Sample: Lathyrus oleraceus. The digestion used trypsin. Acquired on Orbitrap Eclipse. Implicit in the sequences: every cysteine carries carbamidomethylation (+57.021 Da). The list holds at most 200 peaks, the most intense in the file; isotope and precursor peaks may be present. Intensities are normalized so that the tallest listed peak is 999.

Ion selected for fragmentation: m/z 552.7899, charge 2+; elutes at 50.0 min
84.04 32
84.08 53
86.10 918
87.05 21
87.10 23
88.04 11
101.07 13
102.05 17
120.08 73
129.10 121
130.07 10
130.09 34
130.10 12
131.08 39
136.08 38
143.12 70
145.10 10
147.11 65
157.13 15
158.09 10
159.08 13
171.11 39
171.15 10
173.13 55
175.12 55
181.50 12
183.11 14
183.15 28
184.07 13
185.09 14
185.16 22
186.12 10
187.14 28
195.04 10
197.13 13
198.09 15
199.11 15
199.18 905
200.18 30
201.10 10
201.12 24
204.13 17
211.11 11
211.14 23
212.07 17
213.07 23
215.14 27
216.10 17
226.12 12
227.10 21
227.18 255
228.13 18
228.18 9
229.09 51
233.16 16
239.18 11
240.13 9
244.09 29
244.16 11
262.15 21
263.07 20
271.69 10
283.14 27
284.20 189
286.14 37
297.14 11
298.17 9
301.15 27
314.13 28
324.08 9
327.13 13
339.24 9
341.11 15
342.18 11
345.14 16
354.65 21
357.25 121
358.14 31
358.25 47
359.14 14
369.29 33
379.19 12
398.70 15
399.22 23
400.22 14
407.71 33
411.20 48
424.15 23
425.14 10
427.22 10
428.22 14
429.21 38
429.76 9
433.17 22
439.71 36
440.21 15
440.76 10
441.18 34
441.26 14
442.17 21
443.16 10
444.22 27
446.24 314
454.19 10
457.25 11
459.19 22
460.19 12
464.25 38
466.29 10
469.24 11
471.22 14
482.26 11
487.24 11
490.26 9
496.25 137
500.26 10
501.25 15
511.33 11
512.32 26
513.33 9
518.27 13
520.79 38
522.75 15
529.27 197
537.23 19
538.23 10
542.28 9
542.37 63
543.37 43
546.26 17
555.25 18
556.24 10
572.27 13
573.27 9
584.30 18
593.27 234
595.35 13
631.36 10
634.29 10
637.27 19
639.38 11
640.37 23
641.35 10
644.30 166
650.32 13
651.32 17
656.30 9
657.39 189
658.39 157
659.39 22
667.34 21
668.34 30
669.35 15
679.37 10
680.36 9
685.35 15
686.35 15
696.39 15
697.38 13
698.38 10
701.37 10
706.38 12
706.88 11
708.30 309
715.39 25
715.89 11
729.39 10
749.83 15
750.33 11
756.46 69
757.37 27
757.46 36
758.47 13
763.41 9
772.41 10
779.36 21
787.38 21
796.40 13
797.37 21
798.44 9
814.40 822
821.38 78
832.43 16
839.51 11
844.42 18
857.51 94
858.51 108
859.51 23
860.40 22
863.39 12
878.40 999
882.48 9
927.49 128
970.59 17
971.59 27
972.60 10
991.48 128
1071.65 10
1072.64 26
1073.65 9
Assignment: ILGLDM[Oxidation]PSSR (0.99)
PTMs: oxidation on M6
Formula: C46H81N13O16S
Calculated monoisotopic mass: 1103.5645 Da
Error: +0.7 ppm
Share of listed intensity explained: 64%
Backbone bonds with an ion: 8 of 9
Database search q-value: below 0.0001
Protein: Sodium/metabolite cotransporter bass1 (KIW84_010044, A0A9D5B987)
Residues: 331-340
Taxon: Pisum sativum
Peak annotations:
| m/z | ion |
|---|---|
| 86.10 | imm(L/I) |
| 87.10 | imm(L/I) isotope |
| 88.04 | imm(D) |
| 143.12 | int. LG-28 |
| 158.09 | y1-17 |
| 171.11 | int. LG |
| 175.12 | y1 |
| 185.09 | int. PS |
| 199.18 | a2 |
| 200.18 | a2 isotope |
| 227.18 | b2 |
| 228.18 | b2 isotope |
| 262.15 | y2 |
| 263.07 | int. DM[Oxidation] |
| 284.20 | b3 |
| 286.14 | int. GLD |
| 297.14 | y5^2+ |
| 354.65 | y6^2+ |
| 399.22 | int. LGLD |
| 407.71 | y8-64^2+ |
| 411.20 | y7^2+ |
| 428.22 | y4-18 |
| 429.21 | y4-17 |
| 433.17 | int. GLDM[Oxidation] |
| 439.71 | y8^2+ |
| 446.24 | y4 |
| 464.25 | y9-64^2+ |
| 487.24 | y9-18^2+ |
| 496.25 | y9^2+ |
| 520.79 | prec-64^2+ |
| 529.27 | y5-64 |
| 593.27 | y5 |
| 595.35 | b6-64 |
| 644.30 | y6-64 |
| 708.30 | y6 |
| 814.40 | y8-64 |
| 821.38 | y7 |
| 860.40 | y8-18 |
| 878.40 | y8 |
| 927.49 | y9-64 |
| 991.48 | y9 |